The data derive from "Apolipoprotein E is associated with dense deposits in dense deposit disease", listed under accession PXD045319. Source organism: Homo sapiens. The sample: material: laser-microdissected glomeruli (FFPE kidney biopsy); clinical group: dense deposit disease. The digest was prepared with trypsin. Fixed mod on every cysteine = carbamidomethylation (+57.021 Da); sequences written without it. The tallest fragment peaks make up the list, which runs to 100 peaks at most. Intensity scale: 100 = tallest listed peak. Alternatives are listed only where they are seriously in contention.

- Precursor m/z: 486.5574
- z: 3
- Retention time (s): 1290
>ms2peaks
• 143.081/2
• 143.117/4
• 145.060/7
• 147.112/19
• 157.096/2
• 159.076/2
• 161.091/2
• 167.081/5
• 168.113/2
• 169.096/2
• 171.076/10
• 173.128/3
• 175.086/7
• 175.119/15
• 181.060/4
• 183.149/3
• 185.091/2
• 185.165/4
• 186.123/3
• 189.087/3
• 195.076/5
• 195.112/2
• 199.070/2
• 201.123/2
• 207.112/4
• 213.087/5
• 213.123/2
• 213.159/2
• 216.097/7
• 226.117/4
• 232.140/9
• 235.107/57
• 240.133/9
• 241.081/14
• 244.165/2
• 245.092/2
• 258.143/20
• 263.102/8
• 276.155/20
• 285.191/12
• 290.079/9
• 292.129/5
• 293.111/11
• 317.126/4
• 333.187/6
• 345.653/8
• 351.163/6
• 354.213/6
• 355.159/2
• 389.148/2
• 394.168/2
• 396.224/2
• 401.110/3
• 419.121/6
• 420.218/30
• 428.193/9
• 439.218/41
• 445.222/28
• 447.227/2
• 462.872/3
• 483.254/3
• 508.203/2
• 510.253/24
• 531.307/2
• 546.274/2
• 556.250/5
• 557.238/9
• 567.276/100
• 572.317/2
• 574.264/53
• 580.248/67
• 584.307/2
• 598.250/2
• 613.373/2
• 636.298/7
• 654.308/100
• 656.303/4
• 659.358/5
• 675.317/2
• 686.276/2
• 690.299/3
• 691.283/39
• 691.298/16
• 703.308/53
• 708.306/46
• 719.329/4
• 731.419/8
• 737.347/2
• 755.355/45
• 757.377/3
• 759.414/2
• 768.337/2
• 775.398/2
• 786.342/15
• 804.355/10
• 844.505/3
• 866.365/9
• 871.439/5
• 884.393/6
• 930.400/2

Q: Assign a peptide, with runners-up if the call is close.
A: KGVCEETSGAYEK [secure, 99%]

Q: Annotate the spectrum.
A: [(147.112, "y(1)"), (276.155, "y(2)"), (439.218, "y(3)"), (510.253, "y(4)"), (567.276, "y(5)"), (654.308, "y(6)"), (755.355, "y(7)"), (884.393, "y(8)"), (186.123, "b(2)"), (285.191, "b(3)"), (445.222, "b(4)"), (574.264, "b(5)"), (703.308, "b(6)"), (804.355, "b(7)"), (258.143, "y(2)-H2O"), (636.298, "y(6)-H2O"), (737.347, "y(7)-H2O"), (168.113, "b(2)-H2O"), (169.096, "b(2)-NH3"), (428.193, "b(4)-NH3"), (556.250, "b(5)-H2O"), (557.238, "b(5)-NH3"), (686.276, "b(6)-NH3"), (786.342, "b(7)-H2O"), (394.168, "b(7)-NH3²⁺"), (930.400, "b(9)-H2O"), (145.060, "int. SG"), (157.096, "int. GV"), (161.091, "int. TS-CO"), (171.076, "int. TS-H2O"), (189.087, "int. TS"), (207.112, "int. AY-CO"), (216.097, "int. SGA"), (235.107, "int. AY"), (290.079, "int. CE"), (292.129, "int. GAY"), (293.111, "int. YE"), (317.126, "int. GVC"), (389.148, "int. VCE"), (401.110, "int. CEE-H2O"), (419.121, "int. CEE")]

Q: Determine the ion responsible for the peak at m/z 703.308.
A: The ion b(6) gives the peak at m/z 703.308; it corresponds to the first 6 residues (KGVCEE), charge 1+.

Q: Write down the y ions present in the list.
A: y1, y2, y3, y4, y5, y6, y7 and y8.

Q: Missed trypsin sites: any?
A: n = 1; after K1.

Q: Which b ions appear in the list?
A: b2, b3, b4, b5, b6 and b7.